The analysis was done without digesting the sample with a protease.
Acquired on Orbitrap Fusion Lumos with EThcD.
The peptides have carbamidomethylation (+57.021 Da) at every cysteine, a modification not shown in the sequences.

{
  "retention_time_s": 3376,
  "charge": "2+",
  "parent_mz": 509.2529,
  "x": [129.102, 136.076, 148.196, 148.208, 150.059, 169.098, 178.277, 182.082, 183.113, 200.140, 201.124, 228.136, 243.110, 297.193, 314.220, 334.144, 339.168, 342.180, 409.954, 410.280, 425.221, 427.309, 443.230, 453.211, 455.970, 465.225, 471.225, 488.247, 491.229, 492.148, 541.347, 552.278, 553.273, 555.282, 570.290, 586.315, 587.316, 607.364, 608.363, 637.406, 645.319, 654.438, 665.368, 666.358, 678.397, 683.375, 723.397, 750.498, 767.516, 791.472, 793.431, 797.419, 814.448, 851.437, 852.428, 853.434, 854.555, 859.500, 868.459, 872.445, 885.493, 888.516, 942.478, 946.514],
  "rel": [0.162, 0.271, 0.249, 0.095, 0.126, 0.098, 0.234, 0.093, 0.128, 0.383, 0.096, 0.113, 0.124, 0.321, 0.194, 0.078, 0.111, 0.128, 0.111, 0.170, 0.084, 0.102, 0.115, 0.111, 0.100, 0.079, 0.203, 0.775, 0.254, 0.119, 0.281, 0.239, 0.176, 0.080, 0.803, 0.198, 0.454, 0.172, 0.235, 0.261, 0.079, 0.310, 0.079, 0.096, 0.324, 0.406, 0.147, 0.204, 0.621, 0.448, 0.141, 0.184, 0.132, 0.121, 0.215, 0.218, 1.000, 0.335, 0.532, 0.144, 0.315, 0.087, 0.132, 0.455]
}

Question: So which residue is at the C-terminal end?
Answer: Methionine, symbol M.

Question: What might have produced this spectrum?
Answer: EVQNVINAM, probability 99%

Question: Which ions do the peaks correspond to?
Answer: y1 +M at 150.059 | z6 at 645.319 | z8 +VQ at 872.445 | b4 at 471.225 | b5 +V at 570.290 | b6 +I at 683.375 | b7 +N at 797.419 | b8 +A at 868.459 | c4 at 488.247 | c5 +V at 587.316 | c7 +IN at 814.448 | c8 +A at 885.493 | b3-H2O at 339.168 | b4-H2O at 453.211 | b5-H2O at 552.278 | b6-H2O at 665.368 | b6-NH3 at 666.358 | b8-NH3 at 851.437 | a2 at 201.124 | a4 at 443.230 | internal VQN at 342.180